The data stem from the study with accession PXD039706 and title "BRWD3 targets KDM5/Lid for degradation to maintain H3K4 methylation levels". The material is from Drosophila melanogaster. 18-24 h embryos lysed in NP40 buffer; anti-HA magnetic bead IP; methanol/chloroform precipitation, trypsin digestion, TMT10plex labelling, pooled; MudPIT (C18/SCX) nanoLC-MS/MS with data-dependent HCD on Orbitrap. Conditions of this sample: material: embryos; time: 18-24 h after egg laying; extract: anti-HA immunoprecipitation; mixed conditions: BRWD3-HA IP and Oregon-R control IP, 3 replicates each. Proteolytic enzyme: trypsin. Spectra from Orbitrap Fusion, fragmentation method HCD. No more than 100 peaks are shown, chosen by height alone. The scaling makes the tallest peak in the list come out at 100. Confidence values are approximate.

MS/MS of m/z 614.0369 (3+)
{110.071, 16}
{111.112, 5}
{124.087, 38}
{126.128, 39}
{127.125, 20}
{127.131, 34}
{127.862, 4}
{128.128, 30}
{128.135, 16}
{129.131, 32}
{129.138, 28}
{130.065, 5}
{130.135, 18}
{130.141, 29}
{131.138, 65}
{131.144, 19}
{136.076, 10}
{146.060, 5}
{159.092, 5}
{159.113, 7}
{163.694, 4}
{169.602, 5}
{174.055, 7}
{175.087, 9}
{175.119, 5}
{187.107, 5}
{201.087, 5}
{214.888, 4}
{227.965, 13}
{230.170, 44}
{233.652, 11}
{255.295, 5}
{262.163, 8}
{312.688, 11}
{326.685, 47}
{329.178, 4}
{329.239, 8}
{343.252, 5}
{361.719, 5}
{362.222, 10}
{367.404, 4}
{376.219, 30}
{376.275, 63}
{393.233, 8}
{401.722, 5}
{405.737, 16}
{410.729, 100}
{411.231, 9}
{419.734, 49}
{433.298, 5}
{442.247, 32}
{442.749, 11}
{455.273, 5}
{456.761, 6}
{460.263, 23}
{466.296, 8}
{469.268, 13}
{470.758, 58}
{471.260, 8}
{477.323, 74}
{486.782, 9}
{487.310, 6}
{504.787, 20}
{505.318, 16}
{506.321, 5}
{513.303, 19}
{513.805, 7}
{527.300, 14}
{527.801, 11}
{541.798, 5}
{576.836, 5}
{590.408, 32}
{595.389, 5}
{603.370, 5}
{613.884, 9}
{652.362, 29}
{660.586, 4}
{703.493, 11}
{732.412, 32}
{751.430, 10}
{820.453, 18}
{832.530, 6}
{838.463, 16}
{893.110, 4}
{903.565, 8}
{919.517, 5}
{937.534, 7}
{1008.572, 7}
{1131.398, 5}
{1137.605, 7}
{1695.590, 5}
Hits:
#1 (+229.16)-VHGEVSVAELITK(+229.16), probability 0.99
Backbone bonds with an ion: 12 of 12
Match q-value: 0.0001
Protein: threonine--tRNA ligase (ThrRS, Q8MRL7)
Protein positions: 720-732
Species: Drosophila melanogaster
Measured neutral mass: 1839.089 Da
Stretches of unproven order: none
Annotated peaks: Imm-H 110.07, reporter ion 126.13, reporter ion 127.13, reporter ion 127.13, reporter ion 128.13, reporter ion 128.14, reporter ion 129.13, reporter ion 129.14, reporter ion 130.14, reporter ion 130.14, reporter ion 131.14, reporter ion 131.14, int(VS-CO) 159.11, int(VS) 187.11, int(AE) 201.09, whole tag 230.17, b2++ 233.65, b3++ 262.16, b4++ 326.69, b1 329.24, b5++ 376.22, y1 376.28, b6-H2O++ 410.73, b6-H2O++ iso1 411.23, b6++ 419.73, b7-H2O++ 460.26, b2 466.30, b7++ 469.27, y2 477.32, b8++ 504.79, y3 590.41, b4 652.36, y4 703.49, b5 751.43, b6-H2O 820.45, y5 832.53, b6 838.46, y6 903.57, b7-H2O 919.52, b7 937.53, b8 1008.57, b9 1137.61